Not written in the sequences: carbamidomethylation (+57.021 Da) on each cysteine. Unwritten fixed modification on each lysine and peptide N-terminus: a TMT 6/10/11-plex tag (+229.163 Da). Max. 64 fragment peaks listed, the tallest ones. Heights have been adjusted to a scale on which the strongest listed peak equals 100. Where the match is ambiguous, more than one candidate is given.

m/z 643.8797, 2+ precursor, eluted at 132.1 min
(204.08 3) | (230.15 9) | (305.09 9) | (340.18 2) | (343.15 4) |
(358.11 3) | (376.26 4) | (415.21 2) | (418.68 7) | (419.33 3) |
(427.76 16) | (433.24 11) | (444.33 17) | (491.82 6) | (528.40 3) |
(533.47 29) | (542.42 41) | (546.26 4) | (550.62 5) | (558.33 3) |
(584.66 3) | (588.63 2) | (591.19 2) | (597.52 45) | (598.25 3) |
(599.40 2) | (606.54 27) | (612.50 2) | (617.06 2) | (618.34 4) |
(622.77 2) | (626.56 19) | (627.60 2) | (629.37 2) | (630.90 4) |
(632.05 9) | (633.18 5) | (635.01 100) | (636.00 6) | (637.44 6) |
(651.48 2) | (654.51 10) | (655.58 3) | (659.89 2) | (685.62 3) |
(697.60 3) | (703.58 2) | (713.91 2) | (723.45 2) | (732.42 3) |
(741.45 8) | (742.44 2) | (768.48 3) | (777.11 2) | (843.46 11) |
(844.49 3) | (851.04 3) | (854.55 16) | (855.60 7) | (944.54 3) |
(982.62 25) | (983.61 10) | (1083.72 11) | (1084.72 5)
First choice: ITPLSLQTQG - very strong, 99%
Mods: only the fixed ones
Calculated monoisotopic mass: 1285.7445 Da
Mass error: +0.3 ppm
Intensity explained: 50%
Bond coverage: 7 of 9
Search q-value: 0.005
Measured neutral mass: 1285.745 Da
Fragment matches: y2 = 204.08, y3 = 305.09, y4 = 433.24, y5 = 546.26, y8 = 843.46, y9 = 944.54, b1 = 343.15, b2 = 444.33, b4 = 654.51, b5 = 741.45, b6 = 854.55, b7 = 982.62, b8 = 1083.72, y4-H2O = 415.21, b5-H2O = 723.45, a4 = 626.56, parent-H2O^2+ = 635.01, b4 isotope = 655.58, b5 isotope = 742.44, y8 isotope = 844.49, b6 isotope = 855.60, b7 isotope = 983.61, b8 isotope = 1084.72

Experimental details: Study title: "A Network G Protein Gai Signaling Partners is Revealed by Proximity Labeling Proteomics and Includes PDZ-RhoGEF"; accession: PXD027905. This one is from Homo sapiens. Protein cleavage by trypsin. Run on Orbitrap Fusion, fragmented with CID. The fragment scans are low resolution (about ±0.5 m/z).